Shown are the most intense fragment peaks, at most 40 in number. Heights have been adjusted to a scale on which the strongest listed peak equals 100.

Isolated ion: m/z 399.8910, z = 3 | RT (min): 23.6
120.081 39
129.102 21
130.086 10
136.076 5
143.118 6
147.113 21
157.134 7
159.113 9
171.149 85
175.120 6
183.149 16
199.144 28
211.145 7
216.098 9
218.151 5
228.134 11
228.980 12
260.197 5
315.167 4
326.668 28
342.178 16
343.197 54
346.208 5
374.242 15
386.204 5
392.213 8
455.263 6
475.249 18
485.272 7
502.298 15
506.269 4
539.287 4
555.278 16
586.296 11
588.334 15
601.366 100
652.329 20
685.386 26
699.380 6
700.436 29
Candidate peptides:
1) TNVAIIGTGHSK	probable
Matched intensity: 12%
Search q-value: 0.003
Residues the ladder does not order: T1-N2, G7-S11
Annotation:
y1-H2O: 129.102
y1-NH3: 130.086
y1: 147.113
b2: 216.098
b3: 315.167
b4: 386.204
y6: 586.296
y7: 699.380

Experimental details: Conditions of this sample: organism: Metallosphaera javensis; material: whole cells; treatment: none (host monoculture). The protease here was trypsin. These are HCD spectra acquired on Orbitrap Exploris 480.